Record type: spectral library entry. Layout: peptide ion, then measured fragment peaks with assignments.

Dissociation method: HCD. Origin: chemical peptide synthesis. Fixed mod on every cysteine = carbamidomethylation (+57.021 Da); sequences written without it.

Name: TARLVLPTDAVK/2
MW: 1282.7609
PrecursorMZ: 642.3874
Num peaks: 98
103.290 2
129.103 36 y(1)-18
130.087 23 y(1)-17
143.118 1
145.097 1 a(2)
147.113 100 y(1)
160.656 7
160.665 3
173.092 3 b(2)
175.119 2
228.171 5 y(2)-18
246.181 36 y(2)
287.857 7
296.124 3 int. PTD-18
312.167 5 b(3)-17
314.134 13 int. PTD
317.218 71 y(3)
329.193 13 b(3)
376.244 4 b(7)(2+)
379.141 1
385.173 10 int. PTDA
386.171 1
425.250 4 b(4)-17
426.768 2 b(8)(2+)
427.218 3 int. LPTD
432.246 9 y(4)
433.098 1
436.681 1
442.279 4 b(4)
456.247 2
462.273 2
463.258 5
475.281 7 b(9)-18(2+)
484.244 4 int. PTDAV
484.283 57 b(9)(2+)
497.792 3
498.255 3
505.808 8
510.794 10 b(10)-18(2+)
511.302 2
512.798 3
519.802 89 b(10)(2+)
524.318 3 b(5)-17
533.296 3 y(5)
541.347 19 b(5)
546.831 2
547.823 1
548.340 1
555.336 4
556.346 4 y(10)(2+)
569.336 17 b(11)(2+)
591.867 4 y(11)(2+)
597.322 2
602.857 3
612.335 3 y(6)-18
612.858 1
613.859 10
614.352 6
614.871 1
619.818 3
619.882 6
620.376 72
624.382 2
624.875 4
625.366 3
626.436 3 a(6)
630.348 46 y(6)
633.293 3
633.327 2
633.386 44 parent-18(2+)
633.802 5
634.877 4
637.410 2 b(6)-17
637.846 9
638.338 4
640.186 1
646.979 9
647.048 2
654.430 89 b(6)
658.493 2
743.435 13 y(7)
751.478 1 b(7)
829.084 1
842.261 1
842.491 6 y(8)
846.743 2
852.537 7 b(8)
897.430 2
955.583 9 y(9)
967.558 70 b(9)
984.556 2
1038.595 71 b(10)
1093.640 1
1094.659 2 y(10)-17
1109.669 13 a(11)
1137.663 83 b(11)
1138.816 2
1155.670 5
Confidence: 0.99

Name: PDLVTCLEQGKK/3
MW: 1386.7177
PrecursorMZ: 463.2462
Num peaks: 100
116.017 5
120.081 2
129.102 11 y(1)-18
130.086 5 y(1)-17
133.043 20 Imm-C(cam)
147.113 13 y(1)
185.092 16 a(2)
185.165 6 int. LV-28
186.124 7 int. GK
191.118 3
199.126 2
201.123 8 int. VT
213.087 35 b(2)
213.160 4 int. LV
221.642 3
222.134 4 y(4)-17(2+)
229.118 16 int. DL
230.647 3 y(4)(2+)
243.133 3 int. LE
254.642 3
262.085 3 int. TC
263.155 4
263.647 4
272.161 3
275.207 3 y(2)
286.163 8 y(5)-18(2+)
289.153 8
295.169 4 y(5)(2+)
298.176 2 a(3)
314.183 3 int. QGK
320.659 2
326.171 24 b(3)
328.187 4 int. DLV
329.665 3
332.229 17 y(3)
334.657 18
343.662 4
351.711 7 y(6)(2+)
354.700 6
379.234 2
397.245 9 a(4)
400.204 2
422.721 2 y(7)-18(2+)
425.240 24 b(4)
429.234 2 int. DLVT
431.726 13 y(7)(2+)
432.909 3
442.277 8 y(4)-18
443.226 2 int. EQGK
443.259 11 y(4)-17
448.571 2
451.239 2
457.243 34 parent-18(3+)
460.288 35 y(4)
473.245 5 y(8)-18(2+)
474.240 2 int. LVTC
482.250 40 y(8)(2+)
498.291 2 a(5)
504.213 3 int. TCLE
508.276 13 b(5)-18
522.780 3 y(9)-18(2+)
525.302 2
526.288 15 b(5)
528.800 3
531.784 40 y(9)(2+)
543.313 7
554.293 3
569.238 2
571.320 15 y(5)-18
572.310 4
577.298 2
579.322 5 y(10)-18(2+)
585.342 7
587.247 2
588.326 68 y(10)(2+)
589.330 76 y(5)
595.309 9
604.795 2
620.859 2
621.363 2
630.318 7
636.836 8 y(11)-18(2+)
644.809 6
645.840 100 y(11)(2+)
658.322 3 a(6)
668.308 12 b(6)-18
684.401 2 y(6)-18
685.387 3 y(6)-17
686.318 32 b(6)
702.414 36 y(6)
708.392 2
781.389 2 b(7)-18
799.401 8 b(7)
835.394 2
845.417 3 y(7)-17
862.444 15 y(7)
928.443 4 b(8)
945.482 2 y(8)-18
963.493 25 y(8)
1062.562 5 y(9)
Confidence: 0.99

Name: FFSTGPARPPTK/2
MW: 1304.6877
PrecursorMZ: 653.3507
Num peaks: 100
120.081 24 Imm-F
129.102 13 y(1)-18
130.086 3 y(1)-17
136.076 2
147.113 10 y(1)
147.429 2
175.119 7
207.113 3 int. FS-28
220.892 3
233.127 4
235.108 4 int. FS
253.167 4
267.149 75 a(2)
267.865 3
280.314 3
295.144 47 b(2)
345.213 14 y(3)
364.166 5 b(3)-18
376.241 2
382.176 16 b(3)
393.177 3 int. FSTG
412.242 8 y(8)(2+)
422.182 4
442.266 32 y(4)
447.202 5
453.756 2
462.767 13 y(9)(2+)
465.212 13 b(4)-18
479.758 2
483.226 2 b(4)
497.277 8 y(10)-18(2+)
501.783 7
504.223 6
506.283 70 y(10)(2+)
512.253 4 a(5)
522.235 7 b(5)-18
529.207 3
535.260 2
536.789 8
540.246 7 b(5)
544.792 2
545.294 5
548.238 4
579.816 31 y(11)(2+)
580.787 6
584.805 3
588.807 3
598.367 9 y(5)
610.263 3
613.286 3
613.333 5
620.365 3
625.295 4
625.806 6
626.831 3
631.256 3
631.342 6
635.286 3
635.341 34
636.336 3
637.842 2
643.850 9
644.279 4
644.347 59 parent-18(2+)
645.340 3
669.405 4 y(6)
691.754 2
726.424 3
745.280 3
747.957 3
749.430 3 y(7)-17
766.456 69 y(7)
777.347 3
797.460 3
823.387 3
823.478 70 y(8)
838.472 4
864.435 25 b(8)
867.142 2
893.440 4
894.412 2
909.512 4
924.525 36 y(9)
957.986 3
960.530 8
961.518 5
975.559 3
976.547 3
993.555 4 y(10)-18
1002.558 4
1011.558 100 y(10)
1035.557 2
1042.540 2
1044.407 3
1072.579 4
1158.627 5 y(11)
1159.598 7 b(11)
1177.587 4
1207.499 3
1208.459 3
Confidence: 0.99